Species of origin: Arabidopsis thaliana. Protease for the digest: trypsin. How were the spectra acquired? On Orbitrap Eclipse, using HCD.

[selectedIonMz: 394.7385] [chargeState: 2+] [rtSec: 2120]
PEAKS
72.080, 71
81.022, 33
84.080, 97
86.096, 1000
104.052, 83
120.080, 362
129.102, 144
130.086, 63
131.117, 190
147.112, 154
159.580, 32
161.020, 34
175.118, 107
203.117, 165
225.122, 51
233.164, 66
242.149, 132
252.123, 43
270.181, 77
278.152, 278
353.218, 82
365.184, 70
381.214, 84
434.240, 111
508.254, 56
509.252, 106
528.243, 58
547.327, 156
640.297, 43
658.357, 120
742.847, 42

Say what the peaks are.
Imm-V (72.080), Imm-K-NH3 (84.080), Imm-L/I (86.096), Imm-M (104.052), y1-H2O (129.102), y1-NH3 (130.086), y1 (147.112), b2-NH3 (225.122), b2 (242.149), internal IGV (270.181), y2 (278.152), y4 (434.240), y5 (547.327), y6-NH3 (658.357)

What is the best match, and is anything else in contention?
LQIGVMK (95%)

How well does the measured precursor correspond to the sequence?
The error is -0.2 ppm relative to the theoretical m/z of 394.7386.

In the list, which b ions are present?
b2.